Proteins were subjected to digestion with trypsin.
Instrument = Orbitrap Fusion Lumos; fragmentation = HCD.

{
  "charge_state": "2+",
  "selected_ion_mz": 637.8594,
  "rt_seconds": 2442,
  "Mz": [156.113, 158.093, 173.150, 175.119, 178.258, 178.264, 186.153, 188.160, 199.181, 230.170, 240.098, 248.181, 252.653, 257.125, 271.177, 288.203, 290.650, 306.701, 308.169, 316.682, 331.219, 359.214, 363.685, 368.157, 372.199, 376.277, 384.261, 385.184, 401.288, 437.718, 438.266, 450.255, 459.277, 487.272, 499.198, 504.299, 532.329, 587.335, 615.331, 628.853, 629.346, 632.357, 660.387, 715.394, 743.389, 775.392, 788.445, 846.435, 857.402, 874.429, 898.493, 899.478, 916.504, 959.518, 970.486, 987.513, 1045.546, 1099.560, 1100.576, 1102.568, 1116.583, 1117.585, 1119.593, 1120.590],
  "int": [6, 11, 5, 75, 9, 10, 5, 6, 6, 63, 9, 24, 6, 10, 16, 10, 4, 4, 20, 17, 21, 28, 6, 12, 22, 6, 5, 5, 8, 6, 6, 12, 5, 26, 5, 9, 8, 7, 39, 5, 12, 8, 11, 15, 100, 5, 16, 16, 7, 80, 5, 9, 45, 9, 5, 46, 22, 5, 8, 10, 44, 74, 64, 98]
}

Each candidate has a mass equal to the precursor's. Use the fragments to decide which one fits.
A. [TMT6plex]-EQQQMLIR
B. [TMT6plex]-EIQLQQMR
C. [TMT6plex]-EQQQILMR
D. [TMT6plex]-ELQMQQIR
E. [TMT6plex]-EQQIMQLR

A. b and y ions matched in the spectrum: 13 for A, 4 for B, 10 for C, 6 for D and 10 for E.

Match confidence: 0.99
Peak identities:
- 158.093: y1-NH3
- 175.119: y1
- 230.170: intact tag
- 257.125: QQ internal
- 271.177: y2-NH3
- 288.203: y2
- 331.219: a1
- 359.214: b1
- 384.261: y3-NH3
- 385.184: QQQ internal
- 401.288: y3
- 459.277: a2
- 487.272: b2
- 532.329: y4
- 587.335: a3
- 615.331: b3
- 628.853: parent-H2O^2+
- 629.346: parent-NH3^2+
- 660.387: y5
- 715.394: a4
- 743.389: b4
- 788.445: y6
- 846.435: a5
- 857.402: b5-NH3
- 874.429: b5
- 899.478: y7-NH3
- 916.504: y7
- 959.518: a6
- 970.486: b6-NH3
- 987.513: b6